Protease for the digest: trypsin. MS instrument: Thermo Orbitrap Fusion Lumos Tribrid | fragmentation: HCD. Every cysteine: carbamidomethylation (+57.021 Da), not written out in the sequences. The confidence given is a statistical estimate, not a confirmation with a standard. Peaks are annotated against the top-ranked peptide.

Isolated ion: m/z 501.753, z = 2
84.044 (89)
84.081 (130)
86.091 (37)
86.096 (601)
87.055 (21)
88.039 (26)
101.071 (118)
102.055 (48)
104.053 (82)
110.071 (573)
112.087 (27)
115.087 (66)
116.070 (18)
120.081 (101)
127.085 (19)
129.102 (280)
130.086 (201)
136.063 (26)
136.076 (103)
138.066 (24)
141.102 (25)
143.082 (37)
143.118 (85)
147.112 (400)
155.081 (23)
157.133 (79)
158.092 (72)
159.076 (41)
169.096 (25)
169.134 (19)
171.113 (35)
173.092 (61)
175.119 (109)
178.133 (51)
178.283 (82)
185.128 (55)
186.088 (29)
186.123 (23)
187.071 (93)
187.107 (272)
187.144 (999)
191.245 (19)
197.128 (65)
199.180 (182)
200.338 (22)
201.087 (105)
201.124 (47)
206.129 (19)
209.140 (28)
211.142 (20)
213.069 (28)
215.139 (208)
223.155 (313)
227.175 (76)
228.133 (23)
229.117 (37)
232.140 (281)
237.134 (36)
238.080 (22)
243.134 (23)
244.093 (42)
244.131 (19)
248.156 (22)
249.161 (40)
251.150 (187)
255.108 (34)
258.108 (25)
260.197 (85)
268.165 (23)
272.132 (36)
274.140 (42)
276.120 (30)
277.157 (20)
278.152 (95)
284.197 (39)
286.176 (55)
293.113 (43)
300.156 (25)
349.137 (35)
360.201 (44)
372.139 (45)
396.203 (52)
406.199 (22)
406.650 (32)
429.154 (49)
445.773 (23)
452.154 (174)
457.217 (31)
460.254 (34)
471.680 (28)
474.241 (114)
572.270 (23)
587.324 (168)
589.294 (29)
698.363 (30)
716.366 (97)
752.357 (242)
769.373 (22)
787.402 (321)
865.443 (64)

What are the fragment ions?
immonium E-H2O 84.04, immonium L/I 86.10, immonium D 88.04, immonium E 102.06, immonium H 110.07, immonium R-NH3 112.09, immonium Y 136.08, y1-NH3+ 158.09, y1+ 175.12, a2+ 223.16, y2+ 232.14, b2+ 251.15, b4++ 272.13, b3-H2O+ 396.20, int LYE 406.20, y4+ 460.25, y5-NH3+ 572.27, y5+ 589.29, y6+ 752.36, y7+ 865.44

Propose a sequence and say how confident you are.
HLYELDGR, probability 99%